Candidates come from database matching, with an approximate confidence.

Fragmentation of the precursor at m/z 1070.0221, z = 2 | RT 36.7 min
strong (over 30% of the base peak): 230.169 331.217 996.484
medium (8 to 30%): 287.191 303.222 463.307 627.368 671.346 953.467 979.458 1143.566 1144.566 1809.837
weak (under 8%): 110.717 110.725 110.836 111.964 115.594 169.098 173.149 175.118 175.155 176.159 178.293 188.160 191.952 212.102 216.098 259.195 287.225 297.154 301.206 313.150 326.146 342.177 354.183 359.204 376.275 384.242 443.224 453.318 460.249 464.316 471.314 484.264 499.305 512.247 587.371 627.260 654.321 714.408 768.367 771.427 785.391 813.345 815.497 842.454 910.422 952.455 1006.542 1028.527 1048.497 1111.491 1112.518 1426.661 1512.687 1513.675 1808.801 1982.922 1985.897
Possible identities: {"[TMT6plex]-TPAQSGAWDPNNPNTPSR": 0.99}
PTMs: a TMT 6/10/11-plex tag on the N-terminus | Chemical formula: C88[13C]4H140N27[15N]O31 | Calculated monoisotopic mass: 2138.0344 Da | Precursor error: -2.2 ppm | Backbone bonds with an ion: 13 of 17 | Stretches of unproven order: P2-A3, P10-N11, P13-N14, P16-S17
Fragment matches:
- internal PA, 169.098
- y(1), 175.118
- internal PN, 212.102
- internal QS, 216.098
- tag ion, 230.169
- internal PAQ, 297.154
- a(1), 303.222
- internal PNT, 313.150
- internal PNN, 326.146
- b(1), 331.217
- y(3)-NH3, 342.177
- y(3), 359.204
- y(4)-NH3, 443.224
- y(4), 460.249
- a(3), 471.314
- b(3), 499.305
- internal PAQSGA, 512.247
- b(4), 627.368
- y(6)-NH3, 654.321
- y(6), 671.346
- b(5), 714.408
- y(7)-NH3, 768.367
- b(6), 771.427
- y(7), 785.391
- b(7), 842.454
- y(9)-NH3, 979.458
- y(9), 996.484
- b(8), 1028.527
- y(10), 1111.491
- b(9), 1143.566
- b(9) isotope, 1144.566
- y(14), 1512.687
- y(17), 1808.801

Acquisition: Species listed for the study: Homo sapiens and Mus musculus. Recorded for this sample: method: TMT isobaric labelling, high pH reversed-phase fractionation, nanoLC-MS/MS DDA; fraction: fraction 7. The peptides come from proteins digested with trypsin. Fragmentation: HCD.